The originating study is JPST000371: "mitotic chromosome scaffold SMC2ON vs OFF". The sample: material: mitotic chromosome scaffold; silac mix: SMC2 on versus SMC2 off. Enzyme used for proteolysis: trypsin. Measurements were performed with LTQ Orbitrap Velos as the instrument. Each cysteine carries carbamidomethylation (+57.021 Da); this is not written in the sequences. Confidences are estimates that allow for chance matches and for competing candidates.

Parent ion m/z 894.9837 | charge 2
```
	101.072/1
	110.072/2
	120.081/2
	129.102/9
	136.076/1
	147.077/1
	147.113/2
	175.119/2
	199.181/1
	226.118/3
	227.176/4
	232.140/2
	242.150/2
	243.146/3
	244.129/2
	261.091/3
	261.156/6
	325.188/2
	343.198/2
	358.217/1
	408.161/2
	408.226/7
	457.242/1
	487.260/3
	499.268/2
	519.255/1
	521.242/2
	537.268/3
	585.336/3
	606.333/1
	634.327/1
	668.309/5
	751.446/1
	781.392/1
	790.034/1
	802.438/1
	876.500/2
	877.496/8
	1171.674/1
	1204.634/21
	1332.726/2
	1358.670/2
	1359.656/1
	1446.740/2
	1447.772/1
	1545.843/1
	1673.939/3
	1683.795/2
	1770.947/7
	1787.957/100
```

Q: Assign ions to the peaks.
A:
175.119 y1
232.140 y2
802.438 y8
1204.634 y12
1332.726 y13
1545.843 y15
1673.939 y16
244.129 b2
343.198 b3
457.242 b4
585.336 b5
226.118 b2-H2O
325.188 b3-H2O
606.333 b12-NH3^2+
242.150 internal ALG
120.081 immonium F

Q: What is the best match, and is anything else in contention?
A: DKVNKPTGFALGSIEGR, probability 0.99

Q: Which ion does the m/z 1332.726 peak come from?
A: The ion y13 accounts for m/z 1332.726: the last 13 residues (KPTGFALGSIEGR), charge 1+.

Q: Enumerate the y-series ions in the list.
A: y1, y2, y8, y12, y13, y15 and y16.

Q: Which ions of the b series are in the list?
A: b2, b3, b4 and b5.